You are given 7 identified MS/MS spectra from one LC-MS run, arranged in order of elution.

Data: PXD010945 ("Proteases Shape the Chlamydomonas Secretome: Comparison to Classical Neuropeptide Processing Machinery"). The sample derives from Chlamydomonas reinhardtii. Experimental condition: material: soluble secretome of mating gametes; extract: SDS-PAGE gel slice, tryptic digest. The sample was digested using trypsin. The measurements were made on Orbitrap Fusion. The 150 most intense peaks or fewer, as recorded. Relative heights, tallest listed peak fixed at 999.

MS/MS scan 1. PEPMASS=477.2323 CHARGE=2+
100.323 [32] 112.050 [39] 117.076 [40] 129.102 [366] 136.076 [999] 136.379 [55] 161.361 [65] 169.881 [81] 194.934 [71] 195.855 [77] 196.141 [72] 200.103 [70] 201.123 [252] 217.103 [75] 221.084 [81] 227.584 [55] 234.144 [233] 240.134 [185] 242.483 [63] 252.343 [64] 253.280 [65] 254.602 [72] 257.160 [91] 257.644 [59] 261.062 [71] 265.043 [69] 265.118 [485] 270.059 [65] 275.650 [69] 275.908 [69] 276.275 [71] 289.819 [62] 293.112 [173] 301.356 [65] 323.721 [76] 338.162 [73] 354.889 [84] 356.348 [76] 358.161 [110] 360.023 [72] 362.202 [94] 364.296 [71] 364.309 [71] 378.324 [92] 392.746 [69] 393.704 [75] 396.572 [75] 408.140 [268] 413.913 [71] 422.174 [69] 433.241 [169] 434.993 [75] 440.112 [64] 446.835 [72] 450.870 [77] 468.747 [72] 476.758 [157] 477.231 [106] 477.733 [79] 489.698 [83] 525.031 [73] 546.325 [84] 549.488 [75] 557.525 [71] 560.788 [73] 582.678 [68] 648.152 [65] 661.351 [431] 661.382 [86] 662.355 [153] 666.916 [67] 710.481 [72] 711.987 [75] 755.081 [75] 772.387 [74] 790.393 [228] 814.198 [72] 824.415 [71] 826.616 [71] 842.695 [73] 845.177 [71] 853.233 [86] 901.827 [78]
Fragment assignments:
546.325,y5
661.351,y6
824.415,y7
293.112,b2
408.140,b3
129.102,y1-H2O
201.123,y2-NH3
265.118,a2
477.231,precursor²⁺
136.076,imm(Y)
477.733,precursor²⁺ 13C
662.355,y6 13C
Suggested sequence: EYDEKAAK
Match confidence: good
Error: -0.1 ppm; Protein's organism: Chlamydomonas reinhardtii

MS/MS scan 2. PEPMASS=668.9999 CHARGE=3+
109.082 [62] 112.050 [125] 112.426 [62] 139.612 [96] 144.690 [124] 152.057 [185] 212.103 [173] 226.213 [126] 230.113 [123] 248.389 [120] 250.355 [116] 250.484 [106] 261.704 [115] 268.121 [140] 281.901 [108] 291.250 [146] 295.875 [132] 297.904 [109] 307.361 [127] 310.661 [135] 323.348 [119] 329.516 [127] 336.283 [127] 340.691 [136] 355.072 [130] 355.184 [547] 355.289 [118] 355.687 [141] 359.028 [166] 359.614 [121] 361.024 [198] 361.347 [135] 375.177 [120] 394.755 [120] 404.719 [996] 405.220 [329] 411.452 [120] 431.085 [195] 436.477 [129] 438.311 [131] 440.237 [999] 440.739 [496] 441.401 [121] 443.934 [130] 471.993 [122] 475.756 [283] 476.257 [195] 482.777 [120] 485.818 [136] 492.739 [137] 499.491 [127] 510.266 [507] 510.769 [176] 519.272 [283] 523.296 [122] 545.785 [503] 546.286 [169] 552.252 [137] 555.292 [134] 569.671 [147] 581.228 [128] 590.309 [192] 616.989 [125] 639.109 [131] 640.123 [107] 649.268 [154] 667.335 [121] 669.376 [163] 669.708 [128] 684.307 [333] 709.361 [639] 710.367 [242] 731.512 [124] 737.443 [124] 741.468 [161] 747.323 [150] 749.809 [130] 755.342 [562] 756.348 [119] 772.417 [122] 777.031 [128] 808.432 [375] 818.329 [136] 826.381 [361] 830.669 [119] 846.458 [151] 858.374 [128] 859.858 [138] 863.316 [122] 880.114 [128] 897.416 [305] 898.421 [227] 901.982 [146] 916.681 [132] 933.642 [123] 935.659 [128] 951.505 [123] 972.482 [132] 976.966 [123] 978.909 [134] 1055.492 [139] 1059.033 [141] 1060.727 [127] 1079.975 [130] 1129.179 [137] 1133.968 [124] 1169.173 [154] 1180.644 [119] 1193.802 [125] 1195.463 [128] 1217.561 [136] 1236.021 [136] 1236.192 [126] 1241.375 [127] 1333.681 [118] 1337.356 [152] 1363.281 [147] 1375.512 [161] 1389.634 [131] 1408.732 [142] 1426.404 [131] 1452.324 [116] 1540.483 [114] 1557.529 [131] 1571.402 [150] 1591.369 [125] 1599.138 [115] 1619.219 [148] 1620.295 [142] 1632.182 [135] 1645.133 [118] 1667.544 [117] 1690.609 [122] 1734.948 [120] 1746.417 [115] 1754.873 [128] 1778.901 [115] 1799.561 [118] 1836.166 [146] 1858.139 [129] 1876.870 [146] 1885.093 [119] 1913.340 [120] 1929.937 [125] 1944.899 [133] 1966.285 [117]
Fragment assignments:
684.307,y7
755.342,y8
826.381,y9
897.416,y10
1055.492,y12
709.361,b8
355.184,b8²⁺
808.432,b9
404.719,b9²⁺
440.237,b10²⁺
475.756,b11²⁺
519.272,b12²⁺
590.309,b14²⁺
552.252,y6-H2O
310.661,b7-H2O²⁺
510.266,b12-H2O²⁺
545.785,b13-H2O²⁺
212.103,int AAS-H2O
230.113,int AAS
355.687,b8²⁺ 13C
405.220,b9²⁺ 13C
440.739,b10²⁺ 13C
476.257,b11²⁺ 13C
510.769,b12-H2O²⁺ 13C
546.286,b13-H2O²⁺ 13C
710.367,b8 13C
756.348,y8 13C
898.421,y10 13C
Suggested sequence: HGGLTTAAVAASAAAANGTHAGQ
Match confidence: good
Error: +0.3 ppm; Protein's organism: Chlamydomonas reinhardtii

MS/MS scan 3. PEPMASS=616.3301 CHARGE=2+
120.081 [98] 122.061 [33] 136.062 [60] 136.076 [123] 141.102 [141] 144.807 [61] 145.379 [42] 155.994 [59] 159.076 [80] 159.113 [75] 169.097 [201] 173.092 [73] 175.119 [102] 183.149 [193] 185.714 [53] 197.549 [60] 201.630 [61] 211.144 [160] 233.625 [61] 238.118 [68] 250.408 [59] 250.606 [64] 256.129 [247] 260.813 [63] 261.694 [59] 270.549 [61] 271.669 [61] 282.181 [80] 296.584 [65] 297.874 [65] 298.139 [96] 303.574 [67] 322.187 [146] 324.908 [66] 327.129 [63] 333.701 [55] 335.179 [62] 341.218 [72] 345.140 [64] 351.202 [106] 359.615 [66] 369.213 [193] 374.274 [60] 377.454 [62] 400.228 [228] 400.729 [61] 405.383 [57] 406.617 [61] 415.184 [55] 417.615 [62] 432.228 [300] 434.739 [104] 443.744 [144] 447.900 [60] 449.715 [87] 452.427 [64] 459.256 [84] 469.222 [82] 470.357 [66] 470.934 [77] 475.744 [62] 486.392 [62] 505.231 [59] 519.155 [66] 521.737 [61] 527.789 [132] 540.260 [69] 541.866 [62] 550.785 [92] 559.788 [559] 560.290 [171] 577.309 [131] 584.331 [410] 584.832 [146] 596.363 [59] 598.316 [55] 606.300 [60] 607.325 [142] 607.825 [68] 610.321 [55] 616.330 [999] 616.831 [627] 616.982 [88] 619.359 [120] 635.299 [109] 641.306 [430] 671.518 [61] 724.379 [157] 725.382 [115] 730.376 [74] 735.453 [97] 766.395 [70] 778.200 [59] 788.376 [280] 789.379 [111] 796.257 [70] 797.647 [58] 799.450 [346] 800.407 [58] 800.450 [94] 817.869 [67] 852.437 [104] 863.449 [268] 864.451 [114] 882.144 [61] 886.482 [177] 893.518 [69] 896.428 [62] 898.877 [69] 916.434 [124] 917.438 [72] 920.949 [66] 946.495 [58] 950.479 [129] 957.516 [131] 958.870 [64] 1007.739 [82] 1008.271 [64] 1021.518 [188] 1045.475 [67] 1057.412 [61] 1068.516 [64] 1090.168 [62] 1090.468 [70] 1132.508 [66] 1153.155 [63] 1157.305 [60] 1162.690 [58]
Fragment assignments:
175.119,y1
619.359,y5
766.395,y6
863.449,y7
432.228,y7²⁺
950.479,y8
475.744,y8²⁺
1021.518,y9
559.788,y10²⁺
211.144,b2
282.181,b3
369.213,b4
799.450,y7-CH4SO
400.228,y7-CH4SO²⁺
886.482,y8-CH4SO
443.744,y8-CH4SO²⁺
957.516,y9-CH4SO
527.789,y10-CH4SO²⁺
550.785,y10-H2O²⁺
351.202,b4-H2O
183.149,a2
341.218,a4
584.331,precursor-CH4SO²⁺
607.325,precursor-H2O²⁺
616.330,precursor²⁺
238.118,int PAS-H2O
256.129,int PAS
400.729,y7-CH4SO²⁺ 13C
560.290,y10²⁺ 13C
584.832,precursor-CH4SO²⁺ 13C
607.825,precursor-H2O²⁺ 13C
616.831,precursor²⁺ 13C
800.450,y7-CH4SO 13C
864.451,y7 13C
Suggested sequence: LPASPM(+15.99)AIM(+15.99)LR
Match confidence: firm
Error: -0.7 ppm

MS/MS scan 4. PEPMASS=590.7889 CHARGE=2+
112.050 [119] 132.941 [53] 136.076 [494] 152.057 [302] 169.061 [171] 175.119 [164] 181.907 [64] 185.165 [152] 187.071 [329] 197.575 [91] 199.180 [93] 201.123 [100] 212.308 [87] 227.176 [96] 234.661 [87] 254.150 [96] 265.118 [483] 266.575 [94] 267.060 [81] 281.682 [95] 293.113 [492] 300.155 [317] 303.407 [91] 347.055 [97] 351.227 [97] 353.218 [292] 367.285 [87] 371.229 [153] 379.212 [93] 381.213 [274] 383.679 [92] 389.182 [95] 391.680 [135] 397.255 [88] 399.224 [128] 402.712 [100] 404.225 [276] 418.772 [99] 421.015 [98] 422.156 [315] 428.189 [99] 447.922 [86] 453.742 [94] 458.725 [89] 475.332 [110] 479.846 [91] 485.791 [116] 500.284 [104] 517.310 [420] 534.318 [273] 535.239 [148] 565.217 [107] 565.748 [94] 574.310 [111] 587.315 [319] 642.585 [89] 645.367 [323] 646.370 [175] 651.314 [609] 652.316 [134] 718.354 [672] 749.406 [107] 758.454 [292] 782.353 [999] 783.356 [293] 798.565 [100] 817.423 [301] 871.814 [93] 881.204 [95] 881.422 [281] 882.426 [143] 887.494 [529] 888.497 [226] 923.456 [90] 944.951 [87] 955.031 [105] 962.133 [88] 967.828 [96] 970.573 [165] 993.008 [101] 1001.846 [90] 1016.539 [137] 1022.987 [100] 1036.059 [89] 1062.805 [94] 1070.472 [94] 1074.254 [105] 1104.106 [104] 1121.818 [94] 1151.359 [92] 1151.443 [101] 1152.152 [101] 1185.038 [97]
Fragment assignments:
175.119,y1
651.314,y5
782.353,y6
391.680,y6²⁺
881.422,y7
187.071,b2
300.155,b3
399.224,b4
500.284,y4-CH4SO
587.315,y5-CH4SO
718.354,y6-CH4SO
817.423,y7-CH4SO
169.061,b2-H2O
381.213,b4-H2O
371.229,a4
652.316,y5 13C
783.356,y6 13C
882.426,y7 13C
Suggested sequence: EGLVMSLEM(+15.99)R
Match confidence: firm
Error: +0.4 ppm; Protein's organism: Chlamydomonas reinhardtii

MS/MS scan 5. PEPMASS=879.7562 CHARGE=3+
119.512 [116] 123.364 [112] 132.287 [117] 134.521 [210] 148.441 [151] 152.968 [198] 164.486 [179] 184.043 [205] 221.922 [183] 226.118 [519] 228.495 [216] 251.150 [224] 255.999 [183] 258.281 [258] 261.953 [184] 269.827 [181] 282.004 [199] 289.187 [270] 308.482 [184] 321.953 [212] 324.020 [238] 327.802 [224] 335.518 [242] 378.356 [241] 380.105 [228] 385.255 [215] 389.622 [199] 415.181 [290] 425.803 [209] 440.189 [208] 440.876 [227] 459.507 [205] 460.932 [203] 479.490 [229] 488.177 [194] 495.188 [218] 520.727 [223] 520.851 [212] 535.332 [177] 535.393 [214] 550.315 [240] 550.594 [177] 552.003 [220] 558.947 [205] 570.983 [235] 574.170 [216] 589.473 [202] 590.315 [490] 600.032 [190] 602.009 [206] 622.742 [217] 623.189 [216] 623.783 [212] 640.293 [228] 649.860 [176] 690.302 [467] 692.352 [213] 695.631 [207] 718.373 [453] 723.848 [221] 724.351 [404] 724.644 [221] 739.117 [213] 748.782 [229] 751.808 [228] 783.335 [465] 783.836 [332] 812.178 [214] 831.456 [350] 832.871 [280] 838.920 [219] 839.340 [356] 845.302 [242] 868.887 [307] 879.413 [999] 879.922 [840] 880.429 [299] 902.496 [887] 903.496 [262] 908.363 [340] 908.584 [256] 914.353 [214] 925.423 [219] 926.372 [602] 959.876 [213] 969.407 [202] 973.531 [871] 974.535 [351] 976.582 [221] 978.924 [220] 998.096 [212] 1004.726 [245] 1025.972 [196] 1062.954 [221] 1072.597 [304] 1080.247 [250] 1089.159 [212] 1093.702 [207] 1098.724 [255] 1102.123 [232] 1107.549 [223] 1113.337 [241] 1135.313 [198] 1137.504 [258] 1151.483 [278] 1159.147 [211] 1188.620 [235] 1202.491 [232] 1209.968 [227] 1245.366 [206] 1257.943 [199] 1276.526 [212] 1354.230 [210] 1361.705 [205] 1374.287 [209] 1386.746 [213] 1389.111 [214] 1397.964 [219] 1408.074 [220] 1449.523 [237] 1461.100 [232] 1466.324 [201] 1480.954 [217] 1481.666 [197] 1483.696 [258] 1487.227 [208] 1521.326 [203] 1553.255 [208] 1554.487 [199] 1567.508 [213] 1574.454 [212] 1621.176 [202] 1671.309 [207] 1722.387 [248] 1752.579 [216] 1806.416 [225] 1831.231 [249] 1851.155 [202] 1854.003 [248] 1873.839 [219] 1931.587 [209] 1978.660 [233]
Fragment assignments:
289.187,y3
590.315,y6
718.373,y7
831.456,y8
902.496,y9
973.531,y10
1072.597,y11
839.340,b7
926.372,b8
1151.483,b10
690.302,b12²⁺
783.335,b14²⁺
832.871,b15²⁺
908.363,b8-H2O
623.783,b11-H2O²⁺
415.181,int LDAD
640.293,int PQLDAD
783.836,b14²⁺ 13C
903.496,y9 13C
974.535,y10 13C
Suggested sequence: ADNNHWTSPQLDADVAALQSDVAAK
Match confidence: good
Error: +0.0 ppm; Protein's organism: Chlamydomonas reinhardtii

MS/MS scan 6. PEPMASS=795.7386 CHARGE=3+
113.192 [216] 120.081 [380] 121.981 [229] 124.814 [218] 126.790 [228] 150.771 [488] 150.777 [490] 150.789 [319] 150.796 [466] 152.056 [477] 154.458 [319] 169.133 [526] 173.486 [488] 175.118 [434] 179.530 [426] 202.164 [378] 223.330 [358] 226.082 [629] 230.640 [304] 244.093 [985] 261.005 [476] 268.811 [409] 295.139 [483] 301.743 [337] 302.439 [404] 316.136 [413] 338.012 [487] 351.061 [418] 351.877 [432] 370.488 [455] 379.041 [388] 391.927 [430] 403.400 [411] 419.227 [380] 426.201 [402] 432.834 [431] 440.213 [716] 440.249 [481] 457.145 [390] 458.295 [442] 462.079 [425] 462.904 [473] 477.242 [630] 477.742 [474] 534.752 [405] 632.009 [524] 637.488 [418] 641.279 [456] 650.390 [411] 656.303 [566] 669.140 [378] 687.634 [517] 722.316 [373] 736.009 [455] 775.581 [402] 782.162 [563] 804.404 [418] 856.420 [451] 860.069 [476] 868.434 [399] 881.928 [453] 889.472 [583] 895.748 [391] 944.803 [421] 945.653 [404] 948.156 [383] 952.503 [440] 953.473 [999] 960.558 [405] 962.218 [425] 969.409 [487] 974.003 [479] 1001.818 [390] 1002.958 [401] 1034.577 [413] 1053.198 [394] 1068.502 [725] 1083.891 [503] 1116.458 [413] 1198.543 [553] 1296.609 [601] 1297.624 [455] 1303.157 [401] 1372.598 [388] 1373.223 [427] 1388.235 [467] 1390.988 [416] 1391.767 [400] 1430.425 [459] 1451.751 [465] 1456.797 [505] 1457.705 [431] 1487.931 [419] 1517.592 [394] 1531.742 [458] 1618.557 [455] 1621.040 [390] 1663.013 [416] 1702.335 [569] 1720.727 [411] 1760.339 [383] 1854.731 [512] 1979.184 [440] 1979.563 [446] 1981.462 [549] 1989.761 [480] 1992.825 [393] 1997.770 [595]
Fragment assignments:
656.303,y5
856.420,y7
953.473,y8
477.242,y8²⁺
1068.502,y9
534.752,y9²⁺
1296.609,y11
868.434,y15²⁺
244.093,b2
440.213,b4
889.472,y8-CH4SO
226.082,b2-H2O
120.081,imm(F)
477.742,y8²⁺ 13C
Suggested sequence: ENPVPLPTIQVEDPTVNM(+15.99)TFK
Match confidence: good
Error: +0.3 ppm; Protein's organism: Chlamydomonas reinhardtii

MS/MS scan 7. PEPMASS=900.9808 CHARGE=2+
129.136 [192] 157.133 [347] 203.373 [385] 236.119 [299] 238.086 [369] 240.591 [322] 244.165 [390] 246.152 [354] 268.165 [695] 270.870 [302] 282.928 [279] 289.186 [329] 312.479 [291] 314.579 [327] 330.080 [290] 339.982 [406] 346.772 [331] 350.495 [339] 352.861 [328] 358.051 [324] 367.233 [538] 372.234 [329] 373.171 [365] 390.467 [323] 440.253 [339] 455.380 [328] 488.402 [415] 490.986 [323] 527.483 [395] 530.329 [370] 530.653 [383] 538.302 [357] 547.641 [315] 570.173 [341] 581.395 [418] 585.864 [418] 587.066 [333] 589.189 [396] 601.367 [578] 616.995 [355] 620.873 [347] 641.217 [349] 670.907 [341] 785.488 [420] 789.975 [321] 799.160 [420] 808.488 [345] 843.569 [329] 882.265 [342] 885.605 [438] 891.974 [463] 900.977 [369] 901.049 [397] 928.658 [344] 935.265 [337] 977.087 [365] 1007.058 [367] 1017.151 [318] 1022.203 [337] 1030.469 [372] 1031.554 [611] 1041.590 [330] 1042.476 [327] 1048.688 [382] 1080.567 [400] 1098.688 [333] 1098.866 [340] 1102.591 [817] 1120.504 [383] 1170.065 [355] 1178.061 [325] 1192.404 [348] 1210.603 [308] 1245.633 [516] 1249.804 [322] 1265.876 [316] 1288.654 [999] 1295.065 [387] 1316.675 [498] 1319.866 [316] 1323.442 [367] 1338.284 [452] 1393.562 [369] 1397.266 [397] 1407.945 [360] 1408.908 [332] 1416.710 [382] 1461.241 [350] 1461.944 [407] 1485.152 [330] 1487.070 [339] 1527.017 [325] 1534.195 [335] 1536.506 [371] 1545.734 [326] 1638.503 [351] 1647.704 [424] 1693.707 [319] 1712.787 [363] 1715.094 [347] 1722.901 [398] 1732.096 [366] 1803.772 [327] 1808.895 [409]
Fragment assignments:
289.186,y3
530.329,y5
601.367,y6
785.488,y8
1031.554,y10
1102.591,y11
1288.654,y13
1416.710,y14
268.165,b3-H2O
367.233,b4-H2O
157.133,a2
891.974,precursor-H2O²⁺
900.977,precursor²⁺
Suggested sequence: IATVQDAADMIAAQIAAK
Match confidence: good
Error: +1.1 ppm; Protein's organism: Chlamydomonas reinhardtii